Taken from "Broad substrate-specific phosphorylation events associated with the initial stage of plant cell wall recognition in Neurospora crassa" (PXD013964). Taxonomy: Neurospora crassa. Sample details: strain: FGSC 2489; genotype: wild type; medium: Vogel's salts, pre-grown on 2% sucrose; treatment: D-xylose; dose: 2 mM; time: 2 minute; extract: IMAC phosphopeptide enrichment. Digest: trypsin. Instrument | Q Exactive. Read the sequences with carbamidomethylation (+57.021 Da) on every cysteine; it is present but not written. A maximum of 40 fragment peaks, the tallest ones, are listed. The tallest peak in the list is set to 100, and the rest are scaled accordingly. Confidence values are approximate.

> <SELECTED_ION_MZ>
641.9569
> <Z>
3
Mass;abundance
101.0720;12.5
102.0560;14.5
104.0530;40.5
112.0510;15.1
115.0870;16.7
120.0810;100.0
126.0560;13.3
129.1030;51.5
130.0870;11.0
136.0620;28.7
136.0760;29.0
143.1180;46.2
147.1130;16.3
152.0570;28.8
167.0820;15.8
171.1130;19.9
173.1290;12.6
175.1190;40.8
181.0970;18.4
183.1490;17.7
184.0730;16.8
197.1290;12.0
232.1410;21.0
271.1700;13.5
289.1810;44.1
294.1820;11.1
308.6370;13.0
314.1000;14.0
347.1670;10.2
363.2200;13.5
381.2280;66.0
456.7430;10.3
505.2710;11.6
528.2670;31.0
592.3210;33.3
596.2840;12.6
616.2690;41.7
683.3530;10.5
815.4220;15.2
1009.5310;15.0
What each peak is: y1 (175.1190) | y2 (232.1410) | y3 (347.1670) | y6 (616.2690) | y6++ (308.6370) | imm. E (102.0560) | imm. F (120.0810)
Putative peptide: RTTPAEAFGS[Phospho]PIPGDDGR
Probability: 25%
Runners-up: RTT[Phospho]PAEAFGSPIPGDDGR, probability 25%; RT[Phospho]TPAEAFGSPIPGDDGR, probability 5%; other, probability 45%
The site of the modification is ambiguous.
Precursor neutral mass: 1922.849 Da